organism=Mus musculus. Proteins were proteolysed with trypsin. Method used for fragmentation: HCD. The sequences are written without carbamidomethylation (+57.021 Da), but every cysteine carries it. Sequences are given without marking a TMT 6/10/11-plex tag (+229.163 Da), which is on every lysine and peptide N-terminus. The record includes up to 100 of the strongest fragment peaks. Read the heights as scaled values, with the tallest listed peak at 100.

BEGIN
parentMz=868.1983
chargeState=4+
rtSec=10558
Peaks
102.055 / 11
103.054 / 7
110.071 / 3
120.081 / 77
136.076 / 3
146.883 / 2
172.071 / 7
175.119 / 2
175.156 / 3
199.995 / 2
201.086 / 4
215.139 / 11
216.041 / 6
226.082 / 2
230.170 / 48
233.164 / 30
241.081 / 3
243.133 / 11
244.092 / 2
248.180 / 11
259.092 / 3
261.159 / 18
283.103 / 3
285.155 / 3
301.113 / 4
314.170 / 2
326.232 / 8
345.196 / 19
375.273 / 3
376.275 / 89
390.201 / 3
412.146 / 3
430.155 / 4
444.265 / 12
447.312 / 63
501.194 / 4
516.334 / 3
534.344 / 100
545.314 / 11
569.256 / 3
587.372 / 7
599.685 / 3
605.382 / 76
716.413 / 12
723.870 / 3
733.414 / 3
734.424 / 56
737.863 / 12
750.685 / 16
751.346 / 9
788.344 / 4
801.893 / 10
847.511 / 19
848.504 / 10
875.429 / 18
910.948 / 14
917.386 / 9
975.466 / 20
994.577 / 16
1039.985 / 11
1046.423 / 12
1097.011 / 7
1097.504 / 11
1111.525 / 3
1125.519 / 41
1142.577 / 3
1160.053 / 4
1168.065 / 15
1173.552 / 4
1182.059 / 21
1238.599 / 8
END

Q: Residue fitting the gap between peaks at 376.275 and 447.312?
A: Observed 71.037, residue mass 71.037, matched to alanine (A).

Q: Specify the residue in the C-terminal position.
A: K = lysine.

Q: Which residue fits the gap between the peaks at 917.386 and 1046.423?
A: The gap amounts to 129.037; the matching residue is glutamate (E) at residue mass 129.043.

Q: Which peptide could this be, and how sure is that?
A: DVTY[Phospho]EEAKQFAEENGLLFLEASAK
ID confidence: 99%

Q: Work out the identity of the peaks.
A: immonium E = 102.055; immonium F = 120.081; immonium Y = 136.076; internal NG = 172.071; internal EA = 201.086; internal LE-CO = 215.139; immonium Y(ph) = 216.041; internal EN-H2O = 226.082; cleaved tag = 230.170; internal LF-CO = 233.164; internal EE-H2O = 241.081; internal LE = 243.133; internal EN = 244.092; internal EE = 259.092; internal LF = 261.159; internal ENG-H2O = 283.103; internal NGL = 285.155; internal ENG = 301.113; internal LEA = 314.170; b1 = 345.196; y1 = 376.275; internal FLE = 390.201; internal EENG = 430.155; b2 = 444.265; y2 = 447.312; y3-H2O = 516.334; y3 = 534.344; b3 = 545.314; y4-H2O = 587.372; y4 = 605.382; y5-H2O = 716.413; y5 = 734.424; b8++ = 737.863; b4 = 788.344; b9++ = 801.893; y6 = 847.511; b10++ = 875.429; b11++ = 910.948; b5 = 917.386; b12++ = 975.466; y7 = 994.577; b13++ = 1039.985; b6 = 1046.423; b14++ = 1097.011; b14++ 13C = 1097.504; b15++ = 1125.519; b16-NH3++ = 1173.552; b16++ = 1182.059; b17++ = 1238.599

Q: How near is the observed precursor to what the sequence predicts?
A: That is an error of -1.0 ppm, since the calculated m/z is 868.1991.

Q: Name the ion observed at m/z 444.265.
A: m/z 444.265 corresponds to b2, i.e. the first 2 residues (DV), charge 1+.